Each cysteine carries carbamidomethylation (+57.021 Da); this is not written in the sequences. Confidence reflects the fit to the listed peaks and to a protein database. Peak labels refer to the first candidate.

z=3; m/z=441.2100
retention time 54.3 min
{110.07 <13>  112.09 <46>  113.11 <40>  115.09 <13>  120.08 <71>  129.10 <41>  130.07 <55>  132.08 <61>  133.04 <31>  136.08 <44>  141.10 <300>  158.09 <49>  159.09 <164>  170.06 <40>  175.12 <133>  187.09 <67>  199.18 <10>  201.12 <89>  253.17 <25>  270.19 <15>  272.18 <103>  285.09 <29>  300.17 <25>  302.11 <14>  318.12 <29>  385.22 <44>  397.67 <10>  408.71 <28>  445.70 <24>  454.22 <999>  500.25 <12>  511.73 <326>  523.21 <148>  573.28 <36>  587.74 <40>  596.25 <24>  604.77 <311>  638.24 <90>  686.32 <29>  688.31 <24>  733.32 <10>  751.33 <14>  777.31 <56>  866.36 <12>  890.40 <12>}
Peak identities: 175.12 -> y1 +R, 523.21 -> y4 +GMC, 638.24 -> y5 +D, 397.67 -> y6++ +R, 454.22 -> y7++ +I, 511.73 -> y8++ +D, 604.77 -> y9++ +W, 300.17 -> b2 +LW, 158.09 -> y1-NH3, 318.12 -> y2-NH3, 777.31 -> y6-NH3, 890.40 -> y7-NH3, 445.70 -> y7-NH3++, 596.25 -> y9-NH3++, 272.18 -> a2, 270.19 -> internal IR, 302.11 -> internal WD, 385.22 -> internal DIR, 500.25 -> internal DIRD, 112.09 -> immonium R-NH3, 133.04 -> immonium C(cam), 159.09 -> immonium W
Top hit: LWDIRDGMCR
Confidence: 99%
Mods: only the fixed ones; Theoretical neutral mass: 1320.6067 Da; Cleavages seen: 7 of 9; Protein's organism: Dreissena polymorpha; Order not shown by the fragments: G7-C9

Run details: Sample: Dreissena polymorpha. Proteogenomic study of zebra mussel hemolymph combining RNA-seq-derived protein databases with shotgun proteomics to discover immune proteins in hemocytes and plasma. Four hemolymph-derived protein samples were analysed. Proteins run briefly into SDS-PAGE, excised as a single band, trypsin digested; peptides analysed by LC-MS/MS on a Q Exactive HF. Protease: trypsin.